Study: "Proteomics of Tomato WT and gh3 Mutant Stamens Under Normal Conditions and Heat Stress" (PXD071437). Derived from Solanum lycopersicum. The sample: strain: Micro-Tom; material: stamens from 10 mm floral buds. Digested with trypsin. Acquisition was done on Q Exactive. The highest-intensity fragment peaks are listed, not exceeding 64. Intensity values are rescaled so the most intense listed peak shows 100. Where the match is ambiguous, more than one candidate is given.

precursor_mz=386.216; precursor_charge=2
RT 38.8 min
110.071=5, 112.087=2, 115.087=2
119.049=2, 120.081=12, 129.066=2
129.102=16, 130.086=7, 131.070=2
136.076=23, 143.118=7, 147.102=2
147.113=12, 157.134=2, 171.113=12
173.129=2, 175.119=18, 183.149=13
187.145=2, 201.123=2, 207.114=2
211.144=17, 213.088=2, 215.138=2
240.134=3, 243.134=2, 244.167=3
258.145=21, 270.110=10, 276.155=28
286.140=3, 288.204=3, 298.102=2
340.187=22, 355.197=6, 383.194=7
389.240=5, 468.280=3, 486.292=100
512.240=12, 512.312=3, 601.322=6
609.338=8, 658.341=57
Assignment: IGDPLEK [secure, 99%]
Explained intensity: 76% | Source protein: aldehyde dehydrogenase (NAD(+)) (A0A3Q7GM08) | Taxon: Solanum lycopersicum | Measured neutral mass: 770.417 Da | Residues whose order the peaks leave open: none
Annotated peaks:
* 147.113 = y1+
* 276.155 = y2+
* 389.240 = y3+
* 486.292 = y4+
* 601.322 = y5+
* 658.341 = y6+
* 171.113 = b2+
* 286.140 = b3+
* 383.194 = b4+
* 129.102 = y1-H2O+
* 130.086 = y1-NH3+
* 468.280 = y4-H2O+
* 143.118 = a2+
* 258.145 = a3+
* 355.197 = a4+
* 183.149 = internal PL-CO
* 211.144 = internal PL
* 213.088 = internal DP
* 215.138 = internal LE-CO
* 243.134 = internal LE
* 270.110 = internal GDP
* 340.187 = internal PLE